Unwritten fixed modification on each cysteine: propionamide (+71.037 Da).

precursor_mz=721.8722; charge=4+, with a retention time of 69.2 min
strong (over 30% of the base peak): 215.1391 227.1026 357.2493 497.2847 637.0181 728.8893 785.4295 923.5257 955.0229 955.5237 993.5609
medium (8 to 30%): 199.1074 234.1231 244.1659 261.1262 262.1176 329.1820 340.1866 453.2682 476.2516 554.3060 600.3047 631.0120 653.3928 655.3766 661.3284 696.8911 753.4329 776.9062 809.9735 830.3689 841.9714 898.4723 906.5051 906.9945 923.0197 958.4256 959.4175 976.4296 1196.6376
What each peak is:
357.2493,y3
653.3928,y6
1196.6376,y10
655.3766,y11++
728.8893,y12++
785.4295,y13++
841.9714,y14++
906.5051,y15++
955.0229,y16++
637.0181,y16+++
215.1391,b2
329.1820,b3
476.2516,b4
661.3284,b6
976.4296,b9
696.8911,y12-CH4SO++
753.4329,y13-CH4SO++
776.9062,y13-NH3++
809.9735,y14-CH4SO++
923.0197,y16-CH4SO++
830.3689,b8-NH3
958.4256,b9-H2O
959.4175,b9-NH3
199.1074,internal EP-CO
227.1026,internal EP
234.1231,internal NF-CO
261.1262,internal LM[Oxidation]
262.1176,internal NF
340.1866,internal PEL
453.2682,internal PELL
600.3047,internal PELLM[Oxidation]
923.5257,y16-CH4SO++ isotope
955.5237,y16++ isotope
Proposed peptides: {"TLNFNAEGEPELLM[Oxidation]LANW[Oxidation]RPAQPLK": "70%"}
Neutral mass: 2883.460 Da

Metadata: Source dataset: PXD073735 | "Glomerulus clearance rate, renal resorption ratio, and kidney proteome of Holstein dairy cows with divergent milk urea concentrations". The material is from Bos taurus. Protease: trypsin. MS instrument: Q Exactive HF.